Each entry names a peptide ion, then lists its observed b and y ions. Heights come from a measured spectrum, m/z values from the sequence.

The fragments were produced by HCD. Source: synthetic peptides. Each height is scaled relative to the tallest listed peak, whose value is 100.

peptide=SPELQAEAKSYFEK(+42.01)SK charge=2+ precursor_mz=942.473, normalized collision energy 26
1329.6685:100.0 y11
785.9092:77.0 y13^2
314.1347:68.0 b3
930.4567:64.0 y7
1058.5516:60.0 y8
1129.5887:60.0 y9
555.2773:53.0 b5
1258.6313:53.0 y10
850.4305:37.0 y14^2
826.3941:35.0 b8
1457.7271:34.0 y12
898.9569:32.0 y15^2
427.2187:29.0 b4
626.3144:28.0 b6
755.3570:28.0 b7
680.3614:27.0 y5
234.1448:25.0 y2
404.2504:15.0 y3
1480.6954:15.0 b13
533.2930:13.0 y4
1041.5211:13.0 b10
843.4247:12.0 y6
185.0921:10.0 b2
869.4202:8.0 b15^2
147.1128:6.0 y1

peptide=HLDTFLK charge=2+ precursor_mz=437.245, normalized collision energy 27
147.1128:100.0 y1
614.2933:94.7 b5
736.4240:79.0 y6
251.1503:68.4 b2
623.3399:68.4 y5
727.3774:47.4 b6
260.1969:36.8 y2
467.2249:31.6 b4
366.1772:26.3 b3
508.3130:26.3 y4
407.2653:5.3 y3

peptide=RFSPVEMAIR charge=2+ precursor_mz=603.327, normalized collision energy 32
175.1190:100.0 y1
716.3726:62.0 b6
918.4502:50.0 b8
1049.5448:47.0 y9
490.2806:42.0 y4
1031.5343:34.0 b9
902.4764:28.0 y8
815.4444:27.0 y7
847.4131:25.0 b7
459.7287:11.0 b8^2
358.6899:10.0 b6^2
391.2088:9.0 b3
587.3300:9.0 b5
424.2102:8.0 b7^2
408.2258:7.0 y7^2
619.3232:7.0 y5
304.1768:6.0 b2
288.2030:5.0 y2
718.3916:4.0 y6

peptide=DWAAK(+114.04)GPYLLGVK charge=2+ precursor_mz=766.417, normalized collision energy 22
846.5084:100.0 y8
615.8639:62.0 y11^2
686.3256:45.0 b5
373.1506:33.0 b3
1088.6462:33.0 y9
580.3453:29.0 y10^2
708.9036:27.0 y12^2
1159.6833:24.0 y10
444.1878:22.0 b4
303.2027:20.0 y3
302.1135:19.0 b2
1230.7205:17.0 y11
147.1128:14.0 y1
789.4869:13.0 y7
1229.6313:9.0 b10
416.2867:6.0 y4